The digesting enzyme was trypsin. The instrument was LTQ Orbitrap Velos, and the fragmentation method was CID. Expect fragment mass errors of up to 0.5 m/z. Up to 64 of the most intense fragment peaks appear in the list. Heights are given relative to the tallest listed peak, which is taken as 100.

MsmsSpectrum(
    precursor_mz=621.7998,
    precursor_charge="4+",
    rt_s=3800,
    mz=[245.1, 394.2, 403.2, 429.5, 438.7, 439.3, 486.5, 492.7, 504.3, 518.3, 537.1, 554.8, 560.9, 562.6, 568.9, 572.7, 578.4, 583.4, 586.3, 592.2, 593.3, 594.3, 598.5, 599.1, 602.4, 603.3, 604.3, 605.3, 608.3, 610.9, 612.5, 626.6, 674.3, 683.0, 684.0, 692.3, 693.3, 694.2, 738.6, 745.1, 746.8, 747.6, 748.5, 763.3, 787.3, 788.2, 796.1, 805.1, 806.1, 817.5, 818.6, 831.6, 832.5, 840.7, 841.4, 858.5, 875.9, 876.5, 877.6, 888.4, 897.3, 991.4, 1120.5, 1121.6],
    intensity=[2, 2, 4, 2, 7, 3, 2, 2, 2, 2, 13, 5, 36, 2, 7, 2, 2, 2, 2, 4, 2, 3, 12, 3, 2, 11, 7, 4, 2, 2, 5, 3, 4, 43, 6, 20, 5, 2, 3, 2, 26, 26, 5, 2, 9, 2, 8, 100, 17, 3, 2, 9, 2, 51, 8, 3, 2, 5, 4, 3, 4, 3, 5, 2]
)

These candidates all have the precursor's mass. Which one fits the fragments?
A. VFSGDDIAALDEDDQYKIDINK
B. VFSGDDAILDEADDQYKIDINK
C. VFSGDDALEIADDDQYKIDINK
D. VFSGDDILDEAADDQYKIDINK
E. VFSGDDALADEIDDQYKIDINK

E, namely VFSGDDALADEIDDQYKIDINK. The number of matched b and y ions is 13 for A, 12 for B, 13 for C, 7 for D and 18 for E.

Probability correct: 99%
Ions assigned:
537.1  y13+++
560.9  b11++ or y14+++
568.9  y9++
598.5  y15+++
602.4  y5
603.3  b6-H2O
608.3  b12-H2O++
683.0  y11++
692.3  b7
693.3  b7 isotope
746.8  y20+++
747.6  y12++
787.3  b8-H2O or b15-H2O++
805.1  y13++
831.6  y14-H2O++
840.7  y14++
858.5  b9-H2O
897.3  y15++
991.4  b10
1120.5  b11
1121.6  b11 isotope